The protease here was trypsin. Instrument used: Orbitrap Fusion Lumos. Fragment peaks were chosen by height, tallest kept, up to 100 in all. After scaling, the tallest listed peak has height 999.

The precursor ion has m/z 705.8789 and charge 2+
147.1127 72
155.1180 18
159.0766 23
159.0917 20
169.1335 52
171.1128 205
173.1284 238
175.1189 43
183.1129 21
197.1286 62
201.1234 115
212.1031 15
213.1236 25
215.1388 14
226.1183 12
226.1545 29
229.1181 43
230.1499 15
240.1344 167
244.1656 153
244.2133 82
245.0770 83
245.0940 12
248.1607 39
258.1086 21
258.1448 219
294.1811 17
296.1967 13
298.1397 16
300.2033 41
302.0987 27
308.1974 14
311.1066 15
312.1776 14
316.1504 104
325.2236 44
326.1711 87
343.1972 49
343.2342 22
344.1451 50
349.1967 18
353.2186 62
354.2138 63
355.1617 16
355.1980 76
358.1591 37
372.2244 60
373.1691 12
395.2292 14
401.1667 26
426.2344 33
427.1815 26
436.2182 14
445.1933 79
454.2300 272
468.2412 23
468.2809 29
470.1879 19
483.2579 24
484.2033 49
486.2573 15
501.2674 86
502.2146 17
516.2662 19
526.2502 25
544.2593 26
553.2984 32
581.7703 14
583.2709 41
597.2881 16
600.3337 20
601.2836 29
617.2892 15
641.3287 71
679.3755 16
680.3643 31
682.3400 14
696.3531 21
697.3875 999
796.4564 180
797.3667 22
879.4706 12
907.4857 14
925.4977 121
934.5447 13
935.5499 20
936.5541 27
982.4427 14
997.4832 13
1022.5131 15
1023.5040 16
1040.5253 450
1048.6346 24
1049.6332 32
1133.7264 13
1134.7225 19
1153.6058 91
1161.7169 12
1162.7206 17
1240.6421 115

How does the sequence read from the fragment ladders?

A precursor at m/z 705.8789 with charge 2+ means a neutral mass of 1409.743 Da.

Reading the y ions from the C-terminus, with water plus a proton (19.018) as the start:
y1 147.1127: +128.0949 = K
y2 244.1656: +97.0529 = P
y3 372.2244: +128.0588 = Q
y4 501.2674: +129.0430 = E
y5 600.3337: +99.0663 = V
y6 697.3875: +97.0538 = P
y7 796.4564: +99.0689 = V
y8 925.4977: +129.0413 = E
y9 1040.5253: +115.0276 = D
y10 1153.6058: +113.0805 = L/I
y11 1240.6421: +87.0363 = S
Last y ion to MH+: 170.11 = maybe A + V, or G + L/I; order not shown

The b series is read from the N-terminus and starts from a proton (1.007):
b2 171.1128: +170.1055 = maybe A + V, or G + L/I; order not shown
b3 258.1448: +87.0320 = S
b5 486.2573: +228.1125 = maybe D + L/I, or E + V, or M + P; order not shown

So far the sequence reads [170.1055]SLDEVPVEQPK, with masses in place of the unread parts. L = Leu or Ile.

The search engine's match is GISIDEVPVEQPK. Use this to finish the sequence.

170.1055 = GI (calculated 170.106)
The peptide's calculated mass is 1409.740 Da.

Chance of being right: 99%
Identified fragments: 697.3875 is y_6, 1040.5253 is y_9, 454.2300 is internal PVEQ, 173.1284 is internal IS-CO, 258.1448 is b_3, 171.1128 is b_2, 796.4564 is y_7, 240.1344 is b_3-H2O, 244.1656 is y_2, 925.4977 is y_8, 201.1234 is internal IS, 1240.6421 is y_11, 316.1504 is internal SID, 1153.6058 is y_10, 326.1711 is internal EVP, 501.2674 is y_4, 245.0770 is internal DE, 445.1933 is internal SIDE, 355.1980 is y_3-NH3, 147.1127 is y_1, 354.2138 is y_3-H2O, 197.1286 is internal VP, 353.2186 is b_4-H2O, 372.2244 is y_3, 169.1335 is internal VP-CO, 344.1451 is internal DEV, 229.1181 is internal ID, 358.1591 is internal IDE, 680.3643 is y_6-NH3, 226.1545 is y_2-H2O, 483.2579 is y_4-H2O, 468.2412 is b_5-H2O, 183.1129 is internal IS-H2O, 696.3531 is b_7-H2O, 258.1086 is internal EQ, 600.3337 is y_5, 349.1967 is y_6^2, 597.2881 is b_6-H2O, 1023.5040 is y_9-NH3, 298.1397 is internal SID-H2O, 355.1617 is internal EQP, 679.3755 is y_6-H2O, 1022.5131 is y_9-H2O, 230.1499 is a_3, 486.2573 is b_5, 907.4857 is y_8-H2O, 296.1967 is internal VPV, 226.1183 is internal QP